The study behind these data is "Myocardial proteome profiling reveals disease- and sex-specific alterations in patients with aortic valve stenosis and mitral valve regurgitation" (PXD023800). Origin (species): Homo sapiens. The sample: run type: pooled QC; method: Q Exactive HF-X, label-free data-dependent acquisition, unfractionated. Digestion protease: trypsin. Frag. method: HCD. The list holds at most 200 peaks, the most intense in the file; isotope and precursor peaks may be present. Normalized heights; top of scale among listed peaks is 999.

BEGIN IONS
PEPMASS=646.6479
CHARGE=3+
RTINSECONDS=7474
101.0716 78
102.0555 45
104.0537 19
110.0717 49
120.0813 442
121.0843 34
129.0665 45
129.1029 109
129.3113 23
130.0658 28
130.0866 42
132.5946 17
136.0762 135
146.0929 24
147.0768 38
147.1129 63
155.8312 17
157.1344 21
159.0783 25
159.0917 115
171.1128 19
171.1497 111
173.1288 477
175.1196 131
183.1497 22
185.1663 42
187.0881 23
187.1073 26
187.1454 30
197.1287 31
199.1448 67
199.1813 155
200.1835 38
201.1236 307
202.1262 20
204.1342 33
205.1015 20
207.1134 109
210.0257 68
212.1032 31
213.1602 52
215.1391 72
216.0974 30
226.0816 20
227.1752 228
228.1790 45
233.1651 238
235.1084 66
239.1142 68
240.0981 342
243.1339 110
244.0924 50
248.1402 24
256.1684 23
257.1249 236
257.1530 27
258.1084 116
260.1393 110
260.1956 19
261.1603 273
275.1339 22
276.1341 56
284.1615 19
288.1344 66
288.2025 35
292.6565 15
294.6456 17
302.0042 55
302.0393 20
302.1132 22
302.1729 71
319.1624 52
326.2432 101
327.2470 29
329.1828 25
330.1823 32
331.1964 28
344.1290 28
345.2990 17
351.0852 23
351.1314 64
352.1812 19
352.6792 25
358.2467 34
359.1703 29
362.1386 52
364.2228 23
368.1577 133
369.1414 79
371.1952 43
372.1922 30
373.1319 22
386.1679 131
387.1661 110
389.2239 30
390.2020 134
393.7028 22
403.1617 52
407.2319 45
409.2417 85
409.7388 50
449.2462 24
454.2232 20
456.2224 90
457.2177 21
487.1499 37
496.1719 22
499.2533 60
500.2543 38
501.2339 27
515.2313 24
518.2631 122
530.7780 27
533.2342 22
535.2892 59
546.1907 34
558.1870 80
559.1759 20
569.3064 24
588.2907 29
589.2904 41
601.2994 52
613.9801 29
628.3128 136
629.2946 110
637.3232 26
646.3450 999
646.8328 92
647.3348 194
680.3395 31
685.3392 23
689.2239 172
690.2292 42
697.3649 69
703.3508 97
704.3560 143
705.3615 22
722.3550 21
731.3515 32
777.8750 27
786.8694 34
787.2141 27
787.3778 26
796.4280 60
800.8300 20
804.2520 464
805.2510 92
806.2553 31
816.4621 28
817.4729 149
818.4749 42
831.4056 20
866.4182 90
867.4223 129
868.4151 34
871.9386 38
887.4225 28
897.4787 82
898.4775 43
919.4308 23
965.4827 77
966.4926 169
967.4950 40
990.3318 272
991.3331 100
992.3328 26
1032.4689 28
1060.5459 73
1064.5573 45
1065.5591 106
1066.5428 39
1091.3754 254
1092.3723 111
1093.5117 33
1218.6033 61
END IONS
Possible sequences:
1. FSIENEGTYTVQIHDGK [99%]
PTMs: none
Precursor mass error: +2.7 ppm
Bond coverage: 12 of 16
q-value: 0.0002
Precursor neutral mass: 1936.922 Da
Order taken from the database: F1-S2, I3-E4, N5-E6, G7-T8
Peaks accounted for: y1 (147.1129), y2 (204.1342), y3 (319.1624), y4 (456.2224), y5 (569.3064), y6 (697.3649), y7 (796.4280), y8 (897.4787), y8++ (449.2462), y9 (1060.5459), y9++ (530.7780), y11 (1218.6033), y13++ (731.3515), b2 (235.1084), y1-H2O (129.1029), y1-NH3 (130.0866), y2-NH3 (187.1073), y6-NH3 (680.3395), y7-NH3++ (390.2020), y11-NH3++ (601.2994), y13-H2O++ (722.3550), y14-H2O++ (786.8694), b3-H2O (330.1823), a2 (207.1134), Imm-Q (101.0716), Imm-E (102.0555), Imm-H (110.0717), Imm-F (120.0813), Imm-Y (136.0762), Imm-F iso1 (121.0843), y14-H2O++ iso1 (787.3778), y8 iso1 (898.4775)